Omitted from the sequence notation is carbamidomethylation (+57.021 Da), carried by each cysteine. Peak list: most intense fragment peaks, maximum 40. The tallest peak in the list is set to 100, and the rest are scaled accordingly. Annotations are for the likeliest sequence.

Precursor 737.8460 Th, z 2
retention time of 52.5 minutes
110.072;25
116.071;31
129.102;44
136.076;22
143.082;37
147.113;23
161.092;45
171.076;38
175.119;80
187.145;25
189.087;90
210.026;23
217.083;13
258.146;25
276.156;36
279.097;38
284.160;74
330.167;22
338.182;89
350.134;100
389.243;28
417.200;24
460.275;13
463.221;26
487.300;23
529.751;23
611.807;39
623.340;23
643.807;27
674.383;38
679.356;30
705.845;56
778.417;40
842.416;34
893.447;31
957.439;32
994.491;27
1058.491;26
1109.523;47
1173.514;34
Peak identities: 189.09 = b2, 175.12 = y1, 284.16 = b3-H2O, 705.85 = p-CH4SO++, 1109.52 = y9-CH4SO, 161.09 = a2, 778.42 = y6-CH4SO, 611.81 = y10-CH4SO++, 171.08 = b2-H2O, 1173.51 = y9, 842.42 = y6, 957.44 = y7, 893.45 = y7-CH4SO, 679.36 = y5, 994.49 = y8-CH4SO, 643.81 = y10++, 1058.49 = y8, 417.20 = b4, 487.30 = y4-CH4SO, 529.75 = y8++, 330.17 = int(TLD), 136.08 = imm(Y)
Leading candidate: STLDTDYQM[Oxidation]TKR (99%)
Elemental formula: C60H99N17O24S
Precursor error: +0.3 ppm
Explained intensity: 58%
Cleavages seen: 7 of 11
Precursor neutral mass: 1473.677 Da
Residues the ladder does not order: S1-T2, Q8-K11

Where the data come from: Sample origin: Homo sapiens. Enzyme: trypsin. Acquired with HCD fragmentation.